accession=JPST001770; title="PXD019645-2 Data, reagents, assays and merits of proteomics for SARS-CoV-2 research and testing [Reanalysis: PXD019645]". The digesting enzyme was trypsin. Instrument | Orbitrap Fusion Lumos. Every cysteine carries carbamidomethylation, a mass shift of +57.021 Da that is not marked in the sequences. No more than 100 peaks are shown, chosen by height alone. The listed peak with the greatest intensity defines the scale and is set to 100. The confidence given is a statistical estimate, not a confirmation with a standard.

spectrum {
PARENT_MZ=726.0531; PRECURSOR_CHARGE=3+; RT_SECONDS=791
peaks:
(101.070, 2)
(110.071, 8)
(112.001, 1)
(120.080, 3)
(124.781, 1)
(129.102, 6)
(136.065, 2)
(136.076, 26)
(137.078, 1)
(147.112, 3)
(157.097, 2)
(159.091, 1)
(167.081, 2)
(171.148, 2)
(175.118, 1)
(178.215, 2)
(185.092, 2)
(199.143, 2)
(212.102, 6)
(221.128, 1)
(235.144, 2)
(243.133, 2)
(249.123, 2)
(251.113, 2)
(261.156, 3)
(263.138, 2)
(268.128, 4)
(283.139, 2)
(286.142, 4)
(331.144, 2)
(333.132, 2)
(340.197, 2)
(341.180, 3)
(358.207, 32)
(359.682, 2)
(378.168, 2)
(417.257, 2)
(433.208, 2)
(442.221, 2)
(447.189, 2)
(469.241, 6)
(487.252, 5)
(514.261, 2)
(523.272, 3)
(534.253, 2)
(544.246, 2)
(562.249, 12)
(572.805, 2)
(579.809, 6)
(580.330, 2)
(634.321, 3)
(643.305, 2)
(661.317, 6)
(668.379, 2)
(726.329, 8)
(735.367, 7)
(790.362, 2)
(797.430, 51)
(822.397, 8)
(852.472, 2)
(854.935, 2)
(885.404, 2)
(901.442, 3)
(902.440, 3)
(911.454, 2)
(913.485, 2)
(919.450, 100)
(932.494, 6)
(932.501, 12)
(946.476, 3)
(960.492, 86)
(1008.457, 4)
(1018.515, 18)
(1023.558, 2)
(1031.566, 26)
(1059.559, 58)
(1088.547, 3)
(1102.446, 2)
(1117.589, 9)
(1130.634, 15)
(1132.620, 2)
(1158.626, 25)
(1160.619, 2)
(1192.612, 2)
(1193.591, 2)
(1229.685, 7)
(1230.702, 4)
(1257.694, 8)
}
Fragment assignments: y1 147.112; y2 261.156; y3 358.207; y4 487.252; y5 634.321; y6 735.367; y7 822.397; y8 919.450; y9 1018.515; y10 1117.589; b3 417.257; b6 668.379; b7 797.430; b8 960.492; b9 1059.559; b10 1158.626; b10²⁺ 579.809; b11 1257.694; y1-H2O 129.102; y3-H2O 340.197; y3-NH3 341.180; y4-H2O 469.241; y8-H2O 901.442; a8 932.494; a9 1031.566; a10 1130.634; internal PS-CO 157.097; internal PS-H2O 167.081; internal VV-CO 171.148; internal PS 185.092; internal VV 199.143; internal PN 212.102; internal TF-CO 221.128; internal YV-CO 235.144; internal TF 249.123; internal YV 263.138; internal PSTF 433.208; internal PGEY 447.189; internal PSTFE 562.249; internal PPGEYV 643.305; imm. F 120.080; imm. Y 136.076; imm. Y M+1 137.078
Possible identities:
1) FRLPPGEYVVVPSTFEPNK (confidence 0.99)
Calculated monoisotopic mass: 2175.1364 Da; Precursor error: +0.5 ppm; Intensity explained: 81%; Cleavages seen: 14 of 18; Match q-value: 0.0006; Neutral mass: 2175.137 Da; Stretches of unproven order: F1-L3, P4-G6